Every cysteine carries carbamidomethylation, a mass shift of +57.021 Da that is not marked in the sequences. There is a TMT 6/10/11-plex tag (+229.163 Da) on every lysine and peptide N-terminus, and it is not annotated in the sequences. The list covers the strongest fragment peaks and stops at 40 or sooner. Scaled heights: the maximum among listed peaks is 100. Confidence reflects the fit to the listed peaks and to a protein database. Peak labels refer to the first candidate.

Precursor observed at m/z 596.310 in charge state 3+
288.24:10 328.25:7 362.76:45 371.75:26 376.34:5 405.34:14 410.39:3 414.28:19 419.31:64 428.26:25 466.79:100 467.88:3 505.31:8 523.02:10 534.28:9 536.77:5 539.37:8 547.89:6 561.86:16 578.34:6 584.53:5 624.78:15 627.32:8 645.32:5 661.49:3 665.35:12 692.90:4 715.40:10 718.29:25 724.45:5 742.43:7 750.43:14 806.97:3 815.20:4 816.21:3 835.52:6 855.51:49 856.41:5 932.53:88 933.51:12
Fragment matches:
m/z 288.24: y2
m/z 328.25: b4^2+
m/z 371.75: b5^2+
m/z 428.26: b6^2+
m/z 466.79: y8^2+
m/z 505.31: b8^2+
m/z 534.28: y4
m/z 561.86: b9^2+
m/z 627.32: b10^2+ or a4
m/z 665.35: y5
m/z 692.90: b11^2+
m/z 724.45: b5-H2O
m/z 742.43: b5
m/z 750.43: b12^2+
m/z 806.97: b13^2+
m/z 835.52: y7
m/z 855.51: b6
m/z 856.41: b6 isotope
m/z 932.53: y8
m/z 933.51: y8 isotope
Candidate: HSSNSLPGLMMDLR
Match probability: 99%
Modifications: only the fixed ones; Molecular formula: C72[13C]4H128N21[15N]O23S2; Intensity explained: 62%; Bonds covered: 10 of 13; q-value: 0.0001

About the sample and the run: Biological source: Homo sapiens. Sample details: run type: fraction series; strain: Jurkat; material: cells; health: T-cell acute lymphoblastic leukemia cell line; time: 4 hours; tmt channels: vehicle (DMSO) x3, ALV1 1 µM, ALV2 1 µM; fraction: 11. Peptides were generated by digestion with trypsin. Fragmentation by CID; spectra measured on Orbitrap Fusion Lumos. Low-resolution MS/MS; allow 0.5 m/z on fragment masses.